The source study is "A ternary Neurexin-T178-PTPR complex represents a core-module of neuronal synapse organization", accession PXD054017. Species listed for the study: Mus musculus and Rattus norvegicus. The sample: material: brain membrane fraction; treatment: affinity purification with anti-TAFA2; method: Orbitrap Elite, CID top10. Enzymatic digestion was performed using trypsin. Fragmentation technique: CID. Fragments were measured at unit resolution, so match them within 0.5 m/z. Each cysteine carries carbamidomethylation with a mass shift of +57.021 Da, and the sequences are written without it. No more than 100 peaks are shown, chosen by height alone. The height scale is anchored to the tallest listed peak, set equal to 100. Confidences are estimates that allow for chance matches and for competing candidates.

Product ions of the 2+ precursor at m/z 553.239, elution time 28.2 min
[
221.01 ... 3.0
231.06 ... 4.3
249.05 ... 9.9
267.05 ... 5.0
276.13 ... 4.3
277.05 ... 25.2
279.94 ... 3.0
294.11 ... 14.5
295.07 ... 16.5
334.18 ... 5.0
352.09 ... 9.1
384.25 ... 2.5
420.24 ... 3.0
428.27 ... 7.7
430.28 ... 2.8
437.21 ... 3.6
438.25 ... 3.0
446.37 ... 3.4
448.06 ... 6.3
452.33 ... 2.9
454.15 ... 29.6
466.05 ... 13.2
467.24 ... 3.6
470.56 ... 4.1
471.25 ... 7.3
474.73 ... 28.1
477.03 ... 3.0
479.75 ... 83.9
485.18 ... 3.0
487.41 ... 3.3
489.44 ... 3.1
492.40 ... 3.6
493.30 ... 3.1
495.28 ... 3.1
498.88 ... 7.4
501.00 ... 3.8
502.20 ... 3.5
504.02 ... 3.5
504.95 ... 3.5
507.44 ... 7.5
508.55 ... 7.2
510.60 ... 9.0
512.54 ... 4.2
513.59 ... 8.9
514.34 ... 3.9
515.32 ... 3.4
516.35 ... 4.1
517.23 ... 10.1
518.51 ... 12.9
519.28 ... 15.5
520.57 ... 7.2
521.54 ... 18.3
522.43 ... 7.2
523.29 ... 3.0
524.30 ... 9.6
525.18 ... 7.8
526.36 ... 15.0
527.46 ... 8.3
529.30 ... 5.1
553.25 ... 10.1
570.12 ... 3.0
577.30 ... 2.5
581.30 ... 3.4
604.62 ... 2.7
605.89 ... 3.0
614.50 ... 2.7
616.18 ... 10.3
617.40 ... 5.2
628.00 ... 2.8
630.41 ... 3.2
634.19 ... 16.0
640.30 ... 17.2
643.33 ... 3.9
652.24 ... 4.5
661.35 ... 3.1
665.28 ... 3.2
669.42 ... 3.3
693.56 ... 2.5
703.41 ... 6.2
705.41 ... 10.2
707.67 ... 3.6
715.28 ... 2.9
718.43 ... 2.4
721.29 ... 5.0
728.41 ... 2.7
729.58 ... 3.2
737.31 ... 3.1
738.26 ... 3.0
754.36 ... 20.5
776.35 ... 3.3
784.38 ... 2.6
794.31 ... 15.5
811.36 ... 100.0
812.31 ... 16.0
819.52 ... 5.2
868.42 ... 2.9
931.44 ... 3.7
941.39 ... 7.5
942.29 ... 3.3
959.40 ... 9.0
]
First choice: (+27.99)-EHGNSVCFK
Est. probability: 0.90
Other contenders: nothing close
PTMs: formylation on the N-terminus; Formula: C46H68N14O16S; Monoisotopic mass: 1104.4658 Da; Share of listed intensity explained: 40%; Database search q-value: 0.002; Measured neutral mass: 1104.463 Da; Residues the ladder does not order: S5-V6
Labelled peaks:
267.05,a2
276.13,y2-H2O
294.11,y2
295.07,b2
334.18,b3-H2O
352.09,b3
437.21,y3-NH3
454.15,y3
466.05,b4
467.24,b4 iso1
474.73,y8++
634.19,b6-H2O
640.30,y5
652.24,b6
737.31,y6-NH3
754.36,y6
794.31,b7-H2O or y7-NH3
811.36,y7
812.31,b7
941.39,b8-H2O
959.40,b8